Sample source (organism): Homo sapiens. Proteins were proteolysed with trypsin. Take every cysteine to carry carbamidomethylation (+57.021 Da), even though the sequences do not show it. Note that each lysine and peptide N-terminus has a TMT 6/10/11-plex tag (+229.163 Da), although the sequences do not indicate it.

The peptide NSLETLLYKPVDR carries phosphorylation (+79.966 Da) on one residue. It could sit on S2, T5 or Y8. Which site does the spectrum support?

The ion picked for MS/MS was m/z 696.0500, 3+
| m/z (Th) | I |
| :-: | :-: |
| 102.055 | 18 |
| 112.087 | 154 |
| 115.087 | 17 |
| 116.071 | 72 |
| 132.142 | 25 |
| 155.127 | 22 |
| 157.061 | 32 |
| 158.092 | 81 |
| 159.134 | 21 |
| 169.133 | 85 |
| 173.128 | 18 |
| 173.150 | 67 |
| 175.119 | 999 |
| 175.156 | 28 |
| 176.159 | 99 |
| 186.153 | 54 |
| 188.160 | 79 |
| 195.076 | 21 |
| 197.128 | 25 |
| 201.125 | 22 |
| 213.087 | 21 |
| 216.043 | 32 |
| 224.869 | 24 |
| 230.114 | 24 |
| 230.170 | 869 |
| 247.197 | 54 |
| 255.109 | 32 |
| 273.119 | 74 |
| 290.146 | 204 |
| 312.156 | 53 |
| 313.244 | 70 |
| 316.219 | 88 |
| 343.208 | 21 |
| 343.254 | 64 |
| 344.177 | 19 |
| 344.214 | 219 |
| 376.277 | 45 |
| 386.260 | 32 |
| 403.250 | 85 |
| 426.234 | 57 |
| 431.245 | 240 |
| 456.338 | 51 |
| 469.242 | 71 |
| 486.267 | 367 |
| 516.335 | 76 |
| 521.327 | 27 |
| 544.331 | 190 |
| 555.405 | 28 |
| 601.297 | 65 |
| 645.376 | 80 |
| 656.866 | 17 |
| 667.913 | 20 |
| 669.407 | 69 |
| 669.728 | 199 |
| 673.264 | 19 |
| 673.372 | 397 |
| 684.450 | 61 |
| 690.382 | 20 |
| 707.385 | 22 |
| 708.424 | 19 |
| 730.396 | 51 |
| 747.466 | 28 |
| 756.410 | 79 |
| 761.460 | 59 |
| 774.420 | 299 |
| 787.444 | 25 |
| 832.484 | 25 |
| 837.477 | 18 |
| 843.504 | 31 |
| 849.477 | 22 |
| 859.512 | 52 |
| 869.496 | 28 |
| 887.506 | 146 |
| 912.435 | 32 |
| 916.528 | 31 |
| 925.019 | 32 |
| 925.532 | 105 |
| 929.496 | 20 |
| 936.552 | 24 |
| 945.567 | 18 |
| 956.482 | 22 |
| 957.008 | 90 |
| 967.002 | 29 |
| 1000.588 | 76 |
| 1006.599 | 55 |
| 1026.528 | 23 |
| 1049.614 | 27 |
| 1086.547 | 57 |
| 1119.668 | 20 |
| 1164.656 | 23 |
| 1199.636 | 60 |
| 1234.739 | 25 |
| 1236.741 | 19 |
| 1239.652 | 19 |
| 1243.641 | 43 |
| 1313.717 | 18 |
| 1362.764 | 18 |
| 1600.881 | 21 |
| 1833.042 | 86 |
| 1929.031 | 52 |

It sits on Y8: NSLETLLY(+79.97)KPVDR. The evidence from b5 at 774.420, b6 at 887.506 and b7 at 1000.588 fits Y8 and not T5. On the basis of b2 at 431.245, b4 at 673.372 and b5 at 774.420, the site that fits is Y8, not S2.

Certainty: near certain
Fragment ions: imm. E 102.055, imm. R-NH3 112.087, y1-NH3 158.092, int. PV-CO 169.133, int. SL-CO 173.128, y1 175.119, int. PV 197.128, int. SL 201.125, imm. Y(ph) 216.043, tag ion 230.170, y2-NH3 273.119, y2 290.146, int. PVD 312.156, a1 316.219, b1 344.214, a2 403.250, b2 431.245, y4-NH3 469.242, y4 486.267, a3 516.335, b3 544.331, int. Y(+79.97)K 601.297, a4 645.376, y8 2+ 656.866, b4 673.372, p-NH3 3+ 690.382, y9 2+ 707.385, b5-H2O 756.410, b5 774.420, b10 2+ 849.477, a6 859.512, b6-H2O 869.496, b6 887.506, b7 1000.588, y6 1086.547, y7 1199.636, b9 1600.881